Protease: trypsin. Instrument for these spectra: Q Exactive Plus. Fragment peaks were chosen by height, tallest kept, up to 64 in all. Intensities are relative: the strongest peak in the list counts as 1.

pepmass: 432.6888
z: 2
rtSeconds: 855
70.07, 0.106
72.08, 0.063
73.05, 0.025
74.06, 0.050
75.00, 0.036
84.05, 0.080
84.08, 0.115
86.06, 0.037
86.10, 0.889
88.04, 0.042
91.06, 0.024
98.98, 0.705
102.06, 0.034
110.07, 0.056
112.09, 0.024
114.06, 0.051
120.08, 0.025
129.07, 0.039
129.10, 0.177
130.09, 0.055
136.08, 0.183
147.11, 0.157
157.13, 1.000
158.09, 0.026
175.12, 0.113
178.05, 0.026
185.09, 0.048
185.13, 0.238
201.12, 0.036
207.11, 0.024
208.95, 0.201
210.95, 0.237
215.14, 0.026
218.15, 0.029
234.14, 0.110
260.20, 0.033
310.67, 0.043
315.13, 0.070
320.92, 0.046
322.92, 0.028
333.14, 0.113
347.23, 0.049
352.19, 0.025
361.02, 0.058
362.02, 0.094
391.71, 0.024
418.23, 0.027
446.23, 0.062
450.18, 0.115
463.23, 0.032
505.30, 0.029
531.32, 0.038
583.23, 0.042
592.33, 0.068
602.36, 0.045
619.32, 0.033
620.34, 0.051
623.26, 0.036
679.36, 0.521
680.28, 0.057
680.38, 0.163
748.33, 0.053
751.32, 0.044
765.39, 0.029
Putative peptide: [Acetyl]-AAGC[Carbamidomethyl]C[Carbamidomethyl]GVK (prob. 90%)
PTMs: acetylation on the N-terminus, carbamidomethylation on C4 and carbamidomethylation on C5; Theoretical neutral mass: 863.3630 Da; Residues whose order the peaks leave open: C5-V7
Peak identities:
ion	m/z
immonium V	72.08
immonium K-NH3	84.08
a1+	86.06
b1+	114.06
y1-H2O+	129.10
y1-NH3+	130.09
y1+	147.11
b2+	185.09
y4+	463.23
y5+	623.26
y6+	680.28
y7+	751.32